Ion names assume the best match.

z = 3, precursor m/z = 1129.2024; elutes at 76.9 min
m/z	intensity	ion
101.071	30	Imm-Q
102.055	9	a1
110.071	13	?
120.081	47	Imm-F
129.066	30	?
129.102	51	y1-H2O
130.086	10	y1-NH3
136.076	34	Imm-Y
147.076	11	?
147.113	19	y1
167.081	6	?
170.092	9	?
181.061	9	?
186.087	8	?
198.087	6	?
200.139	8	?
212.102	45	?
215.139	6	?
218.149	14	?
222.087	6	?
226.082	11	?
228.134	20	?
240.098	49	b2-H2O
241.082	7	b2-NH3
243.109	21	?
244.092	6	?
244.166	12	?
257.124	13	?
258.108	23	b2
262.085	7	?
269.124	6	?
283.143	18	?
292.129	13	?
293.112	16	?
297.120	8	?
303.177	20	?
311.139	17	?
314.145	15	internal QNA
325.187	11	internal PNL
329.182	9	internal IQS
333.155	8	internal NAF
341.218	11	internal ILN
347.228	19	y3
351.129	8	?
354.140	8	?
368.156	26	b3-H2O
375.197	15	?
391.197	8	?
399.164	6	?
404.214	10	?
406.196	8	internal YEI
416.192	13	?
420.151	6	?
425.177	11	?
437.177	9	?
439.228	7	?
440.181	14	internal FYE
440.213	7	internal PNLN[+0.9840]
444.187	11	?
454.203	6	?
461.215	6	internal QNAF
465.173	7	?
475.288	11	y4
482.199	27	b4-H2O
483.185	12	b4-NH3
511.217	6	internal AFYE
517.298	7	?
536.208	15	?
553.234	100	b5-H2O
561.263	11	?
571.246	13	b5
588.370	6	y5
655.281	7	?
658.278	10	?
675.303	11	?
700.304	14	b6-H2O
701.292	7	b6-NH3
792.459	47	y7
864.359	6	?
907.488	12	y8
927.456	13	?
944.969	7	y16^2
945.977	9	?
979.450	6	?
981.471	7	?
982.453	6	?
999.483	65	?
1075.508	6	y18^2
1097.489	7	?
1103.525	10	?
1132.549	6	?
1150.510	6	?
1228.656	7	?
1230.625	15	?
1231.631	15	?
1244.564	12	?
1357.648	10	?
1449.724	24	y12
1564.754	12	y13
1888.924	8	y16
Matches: {"EQQNAFYEILNM[+15.9949]PNLN[+0.9840]EEQRN[+0.9840]GFIQSLK": "80%", "EQQNAFYEILNM[+15.9949]PN[+0.9840]LNEEQRN[+0.9840]GFIQSLK": "5%", "other": "15%"}
These differ only in where the modification sits.
From protein: Immunoglobulin G-binding protein A (spa, P38507)
Protein's organism: Staphylococcus aureus

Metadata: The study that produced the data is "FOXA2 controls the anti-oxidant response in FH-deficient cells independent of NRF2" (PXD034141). Material from Mus musculus was analysed. Sample conditions: strain: Fh1fl/fl cell line; material: cells; genotype: wild type (Fh1 floxed); treatment: normal IgG pull-down; time: 48 hours culture; extract: RIME immunoprecipitation, on-bead tryptic digest. The enzyme used for digestion was trypsin. Data were collected with HCD fragmentation on Q Exactive HF.